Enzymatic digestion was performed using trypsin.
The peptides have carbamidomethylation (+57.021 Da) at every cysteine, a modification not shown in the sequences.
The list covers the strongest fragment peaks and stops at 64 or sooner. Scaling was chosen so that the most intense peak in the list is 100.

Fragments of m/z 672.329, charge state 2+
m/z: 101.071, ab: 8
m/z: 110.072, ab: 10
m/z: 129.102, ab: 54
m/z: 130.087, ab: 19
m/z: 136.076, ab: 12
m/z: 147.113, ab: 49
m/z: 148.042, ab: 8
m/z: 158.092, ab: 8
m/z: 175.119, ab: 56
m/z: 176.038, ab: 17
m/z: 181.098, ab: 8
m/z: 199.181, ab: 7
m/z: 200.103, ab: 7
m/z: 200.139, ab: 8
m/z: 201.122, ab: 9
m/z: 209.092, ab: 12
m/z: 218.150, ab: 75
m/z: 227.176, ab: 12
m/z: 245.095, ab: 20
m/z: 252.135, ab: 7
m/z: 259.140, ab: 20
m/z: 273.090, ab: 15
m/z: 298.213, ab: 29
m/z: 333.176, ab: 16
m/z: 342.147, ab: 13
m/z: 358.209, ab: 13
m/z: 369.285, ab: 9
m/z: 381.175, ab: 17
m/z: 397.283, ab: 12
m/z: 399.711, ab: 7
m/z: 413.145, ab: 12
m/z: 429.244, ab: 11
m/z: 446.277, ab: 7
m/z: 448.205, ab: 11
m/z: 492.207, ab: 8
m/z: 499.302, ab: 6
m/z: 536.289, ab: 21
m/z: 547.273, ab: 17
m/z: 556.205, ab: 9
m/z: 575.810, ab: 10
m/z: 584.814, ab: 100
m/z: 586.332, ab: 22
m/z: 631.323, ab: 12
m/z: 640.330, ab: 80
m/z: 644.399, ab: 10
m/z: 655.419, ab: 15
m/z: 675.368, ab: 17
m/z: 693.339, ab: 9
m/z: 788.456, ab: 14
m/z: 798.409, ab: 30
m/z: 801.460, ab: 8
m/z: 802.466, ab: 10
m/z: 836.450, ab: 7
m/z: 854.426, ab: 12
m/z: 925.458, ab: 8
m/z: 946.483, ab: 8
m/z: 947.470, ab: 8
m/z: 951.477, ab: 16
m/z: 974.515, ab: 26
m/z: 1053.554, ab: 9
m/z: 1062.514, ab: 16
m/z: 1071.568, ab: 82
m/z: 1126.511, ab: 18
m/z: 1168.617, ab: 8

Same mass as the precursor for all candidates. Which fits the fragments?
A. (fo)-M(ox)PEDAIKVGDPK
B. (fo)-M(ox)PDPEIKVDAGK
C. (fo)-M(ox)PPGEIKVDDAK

Answer: C

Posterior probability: 90%
Ion assignments: y1 at 147.113, y2 at 218.150, y3 at 333.176, y4 at 448.205, y5 at 547.273, y6 at 675.368, y7 at 788.456, y9 at 974.515, y10 at 1071.568, y10^2 at 536.289, y11 at 1168.617, y11^2 at 584.814, b1 at 176.038, b2 at 273.090, b5 at 556.205, b10 at 1126.511, y1-H2O at 129.102, y1-NH3 at 130.087, y2-H2O at 200.139, y2-NH3 at 201.122, y10-H2O at 1053.554, y11-H2O^2 at 575.810, b2-CH4SO at 209.092, b5-CH4SO at 492.207, b10-CH4SO at 1062.514, a1 at 148.042, a2 at 245.095, a3 at 342.147, precursor-CH4SO^2 at 640.330, PPG internal at 252.135, PPGE internal at 381.175